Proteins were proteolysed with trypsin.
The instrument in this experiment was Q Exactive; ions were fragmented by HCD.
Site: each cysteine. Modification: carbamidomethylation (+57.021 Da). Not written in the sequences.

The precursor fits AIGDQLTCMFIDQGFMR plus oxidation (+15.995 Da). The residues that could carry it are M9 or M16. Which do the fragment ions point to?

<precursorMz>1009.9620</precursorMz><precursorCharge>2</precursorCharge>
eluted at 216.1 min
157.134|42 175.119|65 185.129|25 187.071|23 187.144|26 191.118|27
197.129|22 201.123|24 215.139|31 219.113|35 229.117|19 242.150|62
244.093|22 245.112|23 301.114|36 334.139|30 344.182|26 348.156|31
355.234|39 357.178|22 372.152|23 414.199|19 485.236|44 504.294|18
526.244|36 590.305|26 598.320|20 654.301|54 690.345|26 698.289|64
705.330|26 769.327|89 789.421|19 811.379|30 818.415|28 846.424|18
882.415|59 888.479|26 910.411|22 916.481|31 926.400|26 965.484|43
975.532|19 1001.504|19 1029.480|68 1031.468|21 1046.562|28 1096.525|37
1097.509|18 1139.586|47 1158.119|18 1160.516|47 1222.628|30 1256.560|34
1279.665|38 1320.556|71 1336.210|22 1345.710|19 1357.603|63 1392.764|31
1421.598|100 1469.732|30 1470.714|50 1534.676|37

Supporting ion data: y6 at 769.327, y7 at 882.415 and y8 at 1029.480. Fit: M16, not M9. M16 carries the modification: AIGDQLTCMFIDQGFM[Oxidation]R.

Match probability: 99%
Marked peaks: {"157.134": "a2", "175.119": "y1", "185.129": "b2", "242.150": "b3", "301.114": "internal GDQ", "357.178": "b4", "414.199": "internal IGDQ", "485.236": "b5", "526.244": "y4", "590.305": "y5-CH4SO", "598.320": "b6", "654.301": "y5", "705.330": "y6-CH4SO", "769.327": "y6", "818.415": "y7-CH4SO", "882.415": "y7", "965.484": "y8-CH4SO", "1029.480": "y8", "1096.525": "y9-CH4SO", "1160.516": "y9", "1256.560": "y10-CH4SO", "1320.556": "y10", "1357.603": "y11-CH4SO", "1421.598": "y11", "1534.676": "y12"}